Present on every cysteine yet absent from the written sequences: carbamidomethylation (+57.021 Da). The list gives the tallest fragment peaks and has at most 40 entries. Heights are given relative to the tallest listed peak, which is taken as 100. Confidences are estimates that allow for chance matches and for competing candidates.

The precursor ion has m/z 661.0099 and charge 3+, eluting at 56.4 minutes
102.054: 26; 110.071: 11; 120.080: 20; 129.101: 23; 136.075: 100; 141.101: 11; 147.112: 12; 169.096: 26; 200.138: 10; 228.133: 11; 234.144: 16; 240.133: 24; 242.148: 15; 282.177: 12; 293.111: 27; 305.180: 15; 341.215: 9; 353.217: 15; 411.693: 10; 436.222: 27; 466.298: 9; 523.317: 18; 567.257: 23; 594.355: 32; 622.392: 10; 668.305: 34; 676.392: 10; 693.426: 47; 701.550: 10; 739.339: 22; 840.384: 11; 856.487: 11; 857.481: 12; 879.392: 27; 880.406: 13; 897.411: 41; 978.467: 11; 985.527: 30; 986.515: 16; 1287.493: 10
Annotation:
- y1 +K, 147.112
- y2 +S, 234.144
- y3 +A, 305.180
- y4 +M, 436.222
- y5 +M, 567.257
- y6 +T, 668.305
- y7 +A, 739.339
- y8 +T, 840.384
- y9 +G, 897.411
- b2 +AP, 169.096
- b3 +A, 240.133
- b4 +I, 353.217
- b5 +L, 466.298
- b6 +Q, 594.355
- b7 +V, 693.426
- b8 +Y, 856.487
- b9 +E, 985.527
- y1-H2O, 129.101
- y8-H2O++, 411.693
- y9-H2O, 879.392
- y10-H2O, 978.467
- b7-NH3, 676.392
- a2, 141.101
- internal QV-CO, 200.138
- internal QV, 228.133
- internal LQ, 242.148
- internal PAI, 282.177
- internal YE, 293.111
- internal LQV, 341.215
- internal PAILQ, 523.317
- internal PAILQV, 622.392
- immonium E, 102.054
- immonium Y, 136.075
Best hit: APAILQVYEVGTATMMASK
Chance of being right: 99%
Modified residues: none
Precursor error: +0.9 ppm
Intensity explained: 89%
Cleavages seen: 17 of 18
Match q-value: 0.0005
Precursor neutral mass: 1980.008 Da
Residues whose order the peaks leave open: A1-P2

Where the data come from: Digestion protease: trypsin. Recorded on Q Exactive HF-X.